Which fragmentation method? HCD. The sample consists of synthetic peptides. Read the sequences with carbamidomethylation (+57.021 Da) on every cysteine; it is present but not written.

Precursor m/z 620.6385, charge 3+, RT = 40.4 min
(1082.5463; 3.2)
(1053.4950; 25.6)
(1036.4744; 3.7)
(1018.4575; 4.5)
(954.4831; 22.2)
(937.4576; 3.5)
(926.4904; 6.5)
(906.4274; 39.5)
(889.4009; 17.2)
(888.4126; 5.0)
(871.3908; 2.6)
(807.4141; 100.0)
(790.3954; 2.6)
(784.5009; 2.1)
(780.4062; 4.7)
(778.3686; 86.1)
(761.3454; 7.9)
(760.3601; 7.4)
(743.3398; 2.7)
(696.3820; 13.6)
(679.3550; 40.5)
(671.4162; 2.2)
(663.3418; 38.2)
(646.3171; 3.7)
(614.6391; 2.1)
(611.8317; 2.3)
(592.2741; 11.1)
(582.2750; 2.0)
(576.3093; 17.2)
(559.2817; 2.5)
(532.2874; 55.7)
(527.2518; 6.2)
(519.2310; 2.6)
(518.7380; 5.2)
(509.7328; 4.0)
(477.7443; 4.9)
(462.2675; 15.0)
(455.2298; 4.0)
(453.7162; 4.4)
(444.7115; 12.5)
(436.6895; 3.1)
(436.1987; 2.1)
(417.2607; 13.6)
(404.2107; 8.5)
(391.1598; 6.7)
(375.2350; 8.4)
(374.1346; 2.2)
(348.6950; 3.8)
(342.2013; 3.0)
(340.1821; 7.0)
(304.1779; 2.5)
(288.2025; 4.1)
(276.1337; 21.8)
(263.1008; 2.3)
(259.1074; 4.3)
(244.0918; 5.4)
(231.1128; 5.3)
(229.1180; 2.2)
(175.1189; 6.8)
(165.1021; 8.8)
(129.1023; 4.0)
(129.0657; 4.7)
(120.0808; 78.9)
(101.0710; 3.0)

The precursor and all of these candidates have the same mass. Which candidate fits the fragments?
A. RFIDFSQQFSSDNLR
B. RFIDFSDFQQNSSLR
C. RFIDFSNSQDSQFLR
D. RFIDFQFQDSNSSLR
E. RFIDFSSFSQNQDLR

RFIDFQFQDSNSSLR, candidate D.

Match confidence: 99%
What each peak is:
807.41,b6
778.37,y7
120.08,imm. F
532.29,b4
679.36,b5
906.43,y8
663.34,y6
1053.50,y9
954.48,b7
276.13,int FQ
576.31,y5
889.40,y8-NH3
462.27,y4
417.26,b3
444.71,y8-H2O^2
404.21,b6^2
375.24,y3
761.35,y7-NH3
760.36,y7-H2O
340.18,b5^2
175.12,y1
391.16,int DFQ
926.49,a7
527.25,y9^2
244.09,int QD
518.74,y9-NH3^2
888.41,y8-H2O
477.74,b7^2
453.72,y8^2
288.20,y2
1036.47,y9-NH3
646.32,y6-NH3
937.46,b7-NH3
1082.55,b8
101.07,imm. Q
743.34,b12^2
790.40,b6-NH3
304.18,b2
559.28,y5-NH3
263.10,int DF
229.12,int ID
614.64,p-H2O^3
582.28,y10-H2O^2